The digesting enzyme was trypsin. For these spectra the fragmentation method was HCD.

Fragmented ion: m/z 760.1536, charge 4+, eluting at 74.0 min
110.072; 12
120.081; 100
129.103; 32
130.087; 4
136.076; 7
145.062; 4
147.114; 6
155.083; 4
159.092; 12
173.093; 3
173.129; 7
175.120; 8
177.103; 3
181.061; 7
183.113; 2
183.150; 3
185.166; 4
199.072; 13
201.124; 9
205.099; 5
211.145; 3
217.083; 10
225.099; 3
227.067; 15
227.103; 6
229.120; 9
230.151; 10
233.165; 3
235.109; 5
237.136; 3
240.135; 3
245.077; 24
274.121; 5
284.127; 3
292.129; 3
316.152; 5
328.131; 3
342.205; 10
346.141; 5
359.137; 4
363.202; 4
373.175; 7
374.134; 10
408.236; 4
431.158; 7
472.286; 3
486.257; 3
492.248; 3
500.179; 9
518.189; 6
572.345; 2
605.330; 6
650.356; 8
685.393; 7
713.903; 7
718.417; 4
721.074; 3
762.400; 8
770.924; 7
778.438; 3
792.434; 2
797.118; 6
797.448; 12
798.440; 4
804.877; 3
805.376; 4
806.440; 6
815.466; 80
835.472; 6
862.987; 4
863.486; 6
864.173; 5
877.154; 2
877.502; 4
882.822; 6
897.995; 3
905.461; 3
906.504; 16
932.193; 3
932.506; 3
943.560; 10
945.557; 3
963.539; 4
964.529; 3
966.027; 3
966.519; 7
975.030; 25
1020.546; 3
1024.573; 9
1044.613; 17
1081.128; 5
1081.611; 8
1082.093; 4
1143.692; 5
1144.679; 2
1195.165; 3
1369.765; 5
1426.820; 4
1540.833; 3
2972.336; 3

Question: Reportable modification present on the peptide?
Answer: No, nothing to report.

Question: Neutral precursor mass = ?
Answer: A neutral mass of 3036.585 Da follows from (m/z − 1.00728) × 4.

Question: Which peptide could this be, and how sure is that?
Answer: EDFGSIDILVHSLANGPEVTKPLLETSR (0.99)

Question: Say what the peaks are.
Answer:
immonium H 110.072
immonium F 120.081
int(GS) 145.062
int(GP) 155.083
int(SI-CO) 173.129
y1 175.120
int(FG-CO) 177.103
int(SI-H2O) 183.113
int(PL-CO) 183.150
int(SI) 201.124
int(FG) 205.099
int(PL) 211.145
a2 217.083
int(HS) 225.099
b2-H2O 227.067
int(PE) 227.103
int(ID) 229.120
int(TK) 230.151
int(VH) 237.136
b2 245.077
int(FGS-H2O) 274.121
int(GPE) 284.127
int(FGS) 292.129
int(SID) 316.152
int(IDI) 342.205
y3 363.202
int(GSID) 373.175
b3-H2O 374.134
y7++ 408.236
b4-H2O 431.158
y8++ 472.286
y4 492.248
b5-H2O 518.189
y10++ 572.345
y5 605.330
y18+++ 650.356
y12++ 685.393
y13++ 713.903
y6 718.417
y20+++ 721.074
y14-NH3++ 762.400
y14++ 770.924
y22+++ 797.118
y7-H2O 797.448
y7-NH3 798.440
y15++ 806.440
y7 815.466
y16++ 862.987
y16++ 13C 863.486
y25+++ 882.822
y17-NH3++ 897.995
y17++ 906.504
y8 943.560
y18-H2O++ 966.027
y18-NH3++ 966.519
y18++ 975.030
y19++ 1024.573
y9 1044.613
y10 1143.692
y22++ 1195.165
y12 1369.765
y13 1426.820
y14 1540.833